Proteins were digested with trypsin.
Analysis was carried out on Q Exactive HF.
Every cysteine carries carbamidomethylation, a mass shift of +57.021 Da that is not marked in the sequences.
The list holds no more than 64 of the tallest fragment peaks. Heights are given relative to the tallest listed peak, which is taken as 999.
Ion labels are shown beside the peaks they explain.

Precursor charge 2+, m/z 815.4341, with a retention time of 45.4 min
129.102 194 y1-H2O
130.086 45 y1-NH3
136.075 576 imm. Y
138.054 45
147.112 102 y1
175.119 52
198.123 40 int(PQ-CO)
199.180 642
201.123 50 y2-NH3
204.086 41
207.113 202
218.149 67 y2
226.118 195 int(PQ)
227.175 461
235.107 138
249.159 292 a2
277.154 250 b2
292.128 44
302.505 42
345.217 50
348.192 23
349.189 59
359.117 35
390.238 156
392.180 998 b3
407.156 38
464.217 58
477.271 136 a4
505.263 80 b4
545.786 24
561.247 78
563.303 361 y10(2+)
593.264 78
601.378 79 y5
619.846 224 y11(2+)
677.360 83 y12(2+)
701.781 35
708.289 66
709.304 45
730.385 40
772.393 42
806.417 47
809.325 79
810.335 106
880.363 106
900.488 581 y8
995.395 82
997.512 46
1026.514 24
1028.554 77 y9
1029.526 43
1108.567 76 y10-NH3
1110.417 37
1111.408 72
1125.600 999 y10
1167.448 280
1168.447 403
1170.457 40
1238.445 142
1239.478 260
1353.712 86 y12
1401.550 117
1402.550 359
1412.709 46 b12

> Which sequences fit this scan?
YLDLPQPSDRVQAK
Estimated probability: 99%
Next best: n/a
Probable co-eluting peptide: IIYAGDDATDEDAMK (2+), giving b2 = 227.175; y3 = 349.189; b3 = 390.238; y4 = 464.217; y6 = 708.289; y9 = 995.395; y10 = 1110.417; y11 = 1167.448; y13 = 1401.550